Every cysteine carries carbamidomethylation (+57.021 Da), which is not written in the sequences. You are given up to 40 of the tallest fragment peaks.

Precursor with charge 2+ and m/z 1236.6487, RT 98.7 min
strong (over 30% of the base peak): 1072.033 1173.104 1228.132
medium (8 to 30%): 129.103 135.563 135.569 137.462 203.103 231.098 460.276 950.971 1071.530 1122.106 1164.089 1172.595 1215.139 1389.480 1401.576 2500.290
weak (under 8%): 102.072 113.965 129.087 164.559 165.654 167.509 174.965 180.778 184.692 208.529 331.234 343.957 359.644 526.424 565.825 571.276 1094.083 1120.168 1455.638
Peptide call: TEISEMNRNINRLQAEIEALK, tentative, 60%
Explained peaks:
- y3, 331.234
- y4, 460.276
- b2, 231.098
- b18(2+), 1071.530
- y1-18, 129.103
- a2, 203.103
- parent-17(2+), 1228.132

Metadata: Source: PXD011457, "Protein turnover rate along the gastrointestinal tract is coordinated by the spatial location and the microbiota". The sample was prepared from Mus musculus. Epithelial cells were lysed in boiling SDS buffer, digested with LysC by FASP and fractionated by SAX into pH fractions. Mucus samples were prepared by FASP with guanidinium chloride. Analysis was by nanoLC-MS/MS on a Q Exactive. Experimental condition: fraction: SAX fraction pH 3. Fragmentation by HCD.